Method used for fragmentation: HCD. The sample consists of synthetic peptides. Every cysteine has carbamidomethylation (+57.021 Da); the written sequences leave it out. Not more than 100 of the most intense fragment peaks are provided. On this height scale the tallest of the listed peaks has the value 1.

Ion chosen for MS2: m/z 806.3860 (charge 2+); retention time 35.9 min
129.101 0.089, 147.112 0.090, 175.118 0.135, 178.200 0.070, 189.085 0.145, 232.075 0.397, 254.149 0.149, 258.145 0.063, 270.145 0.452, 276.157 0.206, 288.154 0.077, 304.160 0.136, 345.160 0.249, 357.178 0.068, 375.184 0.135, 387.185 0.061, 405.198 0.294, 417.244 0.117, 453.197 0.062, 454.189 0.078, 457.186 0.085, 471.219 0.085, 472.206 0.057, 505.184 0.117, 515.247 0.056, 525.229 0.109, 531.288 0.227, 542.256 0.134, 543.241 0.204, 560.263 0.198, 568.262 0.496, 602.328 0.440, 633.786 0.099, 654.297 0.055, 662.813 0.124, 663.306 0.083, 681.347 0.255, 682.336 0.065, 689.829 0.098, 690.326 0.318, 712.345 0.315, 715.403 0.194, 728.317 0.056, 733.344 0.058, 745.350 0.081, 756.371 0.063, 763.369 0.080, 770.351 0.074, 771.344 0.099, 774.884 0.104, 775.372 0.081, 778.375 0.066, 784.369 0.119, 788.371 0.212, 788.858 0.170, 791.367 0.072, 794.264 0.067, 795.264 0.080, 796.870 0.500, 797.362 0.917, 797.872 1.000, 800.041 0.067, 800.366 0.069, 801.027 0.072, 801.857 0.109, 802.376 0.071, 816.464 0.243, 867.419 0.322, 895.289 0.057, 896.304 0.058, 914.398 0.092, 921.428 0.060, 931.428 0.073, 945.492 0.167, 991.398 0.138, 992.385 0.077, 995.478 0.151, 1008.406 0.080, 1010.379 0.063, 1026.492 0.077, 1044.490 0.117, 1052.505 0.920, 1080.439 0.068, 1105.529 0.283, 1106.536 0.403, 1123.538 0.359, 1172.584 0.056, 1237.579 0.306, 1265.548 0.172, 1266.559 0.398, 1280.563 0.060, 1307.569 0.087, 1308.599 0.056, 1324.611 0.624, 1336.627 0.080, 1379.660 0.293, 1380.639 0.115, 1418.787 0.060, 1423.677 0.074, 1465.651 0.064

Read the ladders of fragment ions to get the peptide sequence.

The precursor, m/z 806.3860 with charge state 2+, has neutral mass 1610.757 Da.

y ions in order from the C-terminus, measured from water plus a proton (19.018):
y1 147.112: +128.094 = K
y2 276.157: +129.045 = E
y3 405.198: +129.041 = E
y4 568.262: +163.064 = Y
y5 681.347: +113.085 = L/I
y6 867.419: +186.072 = W
y7 995.478: +128.059 = Q
y8 1052.505: +57.027 = G
y9 1123.538: +71.033 = A
y10 1237.579: +114.041 = N
y11 1324.611: +87.032 = S
y12 1423.677: +99.066 = V
Spacing between the final y ion and MH+: 188.09 = a gap (could be S + T, in either order)

b-ion ladder, read starting at the N-terminus, from a single proton (1.007):
b2 189.085: +188.078 = a gap (could be G + M, or S + T, in either order)
b3 288.154: +99.069 = V
b4 375.184: +87.030 = S
b6 560.263: +185.079 = a gap (could be A + N, or G + Q, in either order)
b8 745.350: +185.087 = a gap (could be A + N, or G + Q, in either order)
b9 931.428: +186.078 = W
b? 1336.627: +405.199 = a gap, left open
b? 1465.651: +129.024 = E
From the last b ion to the whole peptide (MH+ - H2O): 128.10 = K

Sequence with mass gaps: [gap 188.078]VSNAGQWLYEEK. L stands for leucine or isoleucine, which have the same mass.

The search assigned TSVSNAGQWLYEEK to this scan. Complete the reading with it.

TS weighs 188.080, for the gap of 188.078.
Whole peptide: calculated 1610.758 Da, measured 1610.757.

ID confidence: 99%
Peak labels: 129.101 [y1-H2O] | 147.112 [y1] | 189.085 [b2] | 258.145 [y2-H2O] | 270.145 [b3-H2O] | 276.157 [y2] | 288.154 [b3] | 357.178 [b4-H2O] | 375.184 [b4] | 387.185 [y3-H2O] | 405.198 [y3] | 471.219 [b5-H2O] | 472.206 [b5-NH3] | 542.256 [b6-H2O] | 543.241 [b6-NH3] | 560.263 [b6] | 568.262 [y4] | 654.297 [y11-NH3^2] | 662.813 [y11^2] | 681.347 [y5] | 712.345 [y12^2] | 728.317 [b8-NH3] | 745.350 [b8] | 797.872 [parent-NH3^2] | 867.419 [y6] | 914.398 [b9-NH3] | 931.428 [b9] | 995.478 [y7] | 1026.492 [b10-H2O] | 1044.490 [b10] | 1052.505 [y8] | 1105.529 [y9-H2O] | 1123.538 [y9] | 1237.579 [y10] | 1307.569 [y11-NH3] | 1324.611 [y11] | 1336.627 [b12] | 1423.677 [y12] | 1465.651 [b13]